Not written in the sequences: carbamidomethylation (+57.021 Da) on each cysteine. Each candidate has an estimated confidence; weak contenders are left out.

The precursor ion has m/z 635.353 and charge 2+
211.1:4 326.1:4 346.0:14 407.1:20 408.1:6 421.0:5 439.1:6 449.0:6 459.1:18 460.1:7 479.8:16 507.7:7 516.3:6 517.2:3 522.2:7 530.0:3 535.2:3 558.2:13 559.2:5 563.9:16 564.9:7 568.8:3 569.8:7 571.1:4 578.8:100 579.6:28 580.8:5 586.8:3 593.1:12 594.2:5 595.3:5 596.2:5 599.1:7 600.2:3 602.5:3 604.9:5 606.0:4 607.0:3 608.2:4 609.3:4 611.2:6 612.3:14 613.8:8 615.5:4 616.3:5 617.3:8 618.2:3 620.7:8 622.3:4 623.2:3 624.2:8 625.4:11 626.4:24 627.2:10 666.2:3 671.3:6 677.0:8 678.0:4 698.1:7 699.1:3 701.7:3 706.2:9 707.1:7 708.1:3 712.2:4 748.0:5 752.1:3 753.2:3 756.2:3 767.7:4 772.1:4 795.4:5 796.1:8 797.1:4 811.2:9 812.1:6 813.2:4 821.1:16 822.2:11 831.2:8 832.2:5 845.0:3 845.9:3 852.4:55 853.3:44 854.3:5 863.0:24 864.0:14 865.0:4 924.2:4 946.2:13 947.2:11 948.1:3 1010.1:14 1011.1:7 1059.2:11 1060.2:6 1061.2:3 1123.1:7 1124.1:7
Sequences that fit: {"IPLDCLVIGNR": "secure, 99%"}
Chemical formula: C55H96N16O16S | Intensity explained: 31%
Marked peaks: y10 2+ = 578.8, precursor-H2O 2+ = 626.4, y4 = 459.1, y3 = 346.0, y8 = 946.2, y5 = 558.2, y9 = 1059.2, b7 = 811.2, y7 = 831.2, y4 isotope = 460.1, b5 = 599.1, b4 = 439.1, b7 isotope = 812.1, y6 = 671.3, y9 isotope = 1060.2, y7 isotope = 832.2, b4-H2O = 421.0, y5 isotope = 559.2, b8 = 924.2, b6 = 712.2, b2 = 211.1, b5 isotope = 600.2

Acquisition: The sample was digested using trypsin. Fragmentation by CID. Fragments were measured at unit resolution, so match them within 0.5 m/z.